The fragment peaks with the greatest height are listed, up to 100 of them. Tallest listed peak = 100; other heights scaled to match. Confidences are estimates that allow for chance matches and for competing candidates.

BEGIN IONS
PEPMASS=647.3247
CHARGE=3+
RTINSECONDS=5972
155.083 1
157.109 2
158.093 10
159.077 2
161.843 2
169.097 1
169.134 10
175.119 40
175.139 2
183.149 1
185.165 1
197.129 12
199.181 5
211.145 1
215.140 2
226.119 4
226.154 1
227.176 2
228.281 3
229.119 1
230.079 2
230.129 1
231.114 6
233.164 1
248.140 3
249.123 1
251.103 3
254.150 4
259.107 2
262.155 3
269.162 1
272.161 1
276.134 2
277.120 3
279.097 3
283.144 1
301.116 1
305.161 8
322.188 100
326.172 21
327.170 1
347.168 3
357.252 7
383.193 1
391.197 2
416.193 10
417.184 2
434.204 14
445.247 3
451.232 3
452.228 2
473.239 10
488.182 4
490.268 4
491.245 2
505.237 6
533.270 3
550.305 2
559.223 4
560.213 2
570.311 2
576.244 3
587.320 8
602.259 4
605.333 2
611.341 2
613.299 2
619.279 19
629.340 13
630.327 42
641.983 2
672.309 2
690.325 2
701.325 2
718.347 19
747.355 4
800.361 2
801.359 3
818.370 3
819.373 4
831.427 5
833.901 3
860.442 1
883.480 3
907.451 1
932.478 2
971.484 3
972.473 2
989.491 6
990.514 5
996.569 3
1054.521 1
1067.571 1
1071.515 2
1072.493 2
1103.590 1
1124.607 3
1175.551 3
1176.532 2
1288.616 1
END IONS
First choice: LLDYFLGEEIGTHYNR
P(correct): 0.99
Runners-up: none in contention
Modified residues: none
Theoretical neutral mass: 1938.9476 Da
Precursor mass error: +2.4 ppm
Explained intensity: 19%
Backbone bonds with an ion: 10 of 15
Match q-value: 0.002
Protein match: Metal transporter CNNM4 (A0A8R1WHP0)
Stretches of unproven order: D3-Y4, G7-E8, T12-H13, Y14-N15
Matched peaks: y1 +R at 175.119; y3 +YN at 452.228; y5 +TH at 690.325; y6 +G at 747.355; y7 +I at 860.442; y8 +E at 989.491; y10 +GE at 1175.551; y11 +L at 1288.616; y12^2 +F at 718.347; b2 +LL at 227.176; y1-H2O at 157.109; y1-NH3 at 158.093; y5-H2O at 672.309; y8-H2O at 971.484; y8-NH3 at 972.473; a2 at 199.181

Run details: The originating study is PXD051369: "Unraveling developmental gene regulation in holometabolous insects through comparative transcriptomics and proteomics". The sample was prepared from Bombyx mori. Conditions of this sample: material: whole animal; time: egg, freshly laid (white); stage: egg. The digestion used trypsin. Precursors were fragmented using HCD; instrument: Orbitrap Exploris 480.